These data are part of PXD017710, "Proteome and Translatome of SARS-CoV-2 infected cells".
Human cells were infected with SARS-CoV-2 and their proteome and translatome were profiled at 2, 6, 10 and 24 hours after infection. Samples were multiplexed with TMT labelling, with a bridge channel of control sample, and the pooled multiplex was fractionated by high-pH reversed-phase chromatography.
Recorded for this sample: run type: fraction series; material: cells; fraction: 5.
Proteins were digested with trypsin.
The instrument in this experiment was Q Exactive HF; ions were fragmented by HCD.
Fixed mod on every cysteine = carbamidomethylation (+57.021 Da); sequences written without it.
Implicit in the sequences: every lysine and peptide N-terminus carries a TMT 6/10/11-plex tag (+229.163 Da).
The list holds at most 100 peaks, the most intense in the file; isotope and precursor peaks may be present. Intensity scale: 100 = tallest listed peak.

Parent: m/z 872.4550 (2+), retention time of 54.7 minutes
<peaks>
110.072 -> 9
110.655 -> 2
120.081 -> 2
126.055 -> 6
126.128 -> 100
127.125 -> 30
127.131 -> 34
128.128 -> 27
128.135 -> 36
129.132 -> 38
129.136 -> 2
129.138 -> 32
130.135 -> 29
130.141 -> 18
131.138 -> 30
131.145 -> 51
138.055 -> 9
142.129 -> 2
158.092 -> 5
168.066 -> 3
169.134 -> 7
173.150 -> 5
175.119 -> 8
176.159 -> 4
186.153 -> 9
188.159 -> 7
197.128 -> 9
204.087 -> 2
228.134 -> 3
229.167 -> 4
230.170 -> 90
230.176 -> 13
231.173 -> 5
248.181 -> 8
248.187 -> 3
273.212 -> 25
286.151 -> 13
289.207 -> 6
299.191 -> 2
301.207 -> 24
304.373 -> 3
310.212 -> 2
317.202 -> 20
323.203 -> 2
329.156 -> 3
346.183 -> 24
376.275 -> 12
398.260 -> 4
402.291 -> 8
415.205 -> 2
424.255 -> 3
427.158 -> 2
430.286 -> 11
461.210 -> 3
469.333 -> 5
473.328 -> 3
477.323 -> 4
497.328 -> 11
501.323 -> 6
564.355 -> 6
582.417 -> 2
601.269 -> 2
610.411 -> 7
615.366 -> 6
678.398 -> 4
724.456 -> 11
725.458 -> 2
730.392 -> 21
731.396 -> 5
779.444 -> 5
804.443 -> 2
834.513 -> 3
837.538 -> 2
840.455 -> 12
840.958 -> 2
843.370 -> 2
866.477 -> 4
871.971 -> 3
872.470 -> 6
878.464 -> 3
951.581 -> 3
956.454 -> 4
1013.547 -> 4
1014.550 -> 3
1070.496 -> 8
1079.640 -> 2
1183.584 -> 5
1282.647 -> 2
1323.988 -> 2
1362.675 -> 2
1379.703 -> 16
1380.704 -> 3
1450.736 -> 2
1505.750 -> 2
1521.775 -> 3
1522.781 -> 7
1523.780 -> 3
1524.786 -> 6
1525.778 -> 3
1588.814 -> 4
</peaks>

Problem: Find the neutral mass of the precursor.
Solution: 1742.895 Da [(m/z − 1.00728) × 2].

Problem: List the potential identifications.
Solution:
1) APVLNLNQGM[Oxidation]DNGR (secure, 99%)

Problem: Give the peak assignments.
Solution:
tag reporter 126.128
tag reporter 127.125
tag reporter 127.131
tag reporter 128.128
tag reporter 128.135
tag reporter 129.132
tag reporter 129.136
tag reporter 129.138
tag reporter 130.135
tag reporter 130.141
tag reporter 131.138
tag reporter 131.145
y1-NH3 158.092
y1 175.119
whole tag 230.170
whole tag 13C 231.173
a1 273.212
b1 301.207
internal PVL 310.212
y3-NH3 329.156
y3 346.183
b2 398.260
internal PVLN 424.255
y4 461.210
a3 469.333
b3 497.328
a4 582.417
y6-CH4SO 601.269
b4 610.411
b5 724.456
b5 13C 725.458
b6 837.538
parent-CH4SO^2 840.455
parent-CH4SO^2 13C 840.958
y8-CH4SO 843.370
b7 951.581
y9-CH4SO 956.454
y10-CH4SO 1070.496
b8 1079.640
y11-CH4SO 1183.584
y12-CH4SO 1282.647
y13-CH4SO 1379.703
y13-CH4SO 13C 1380.704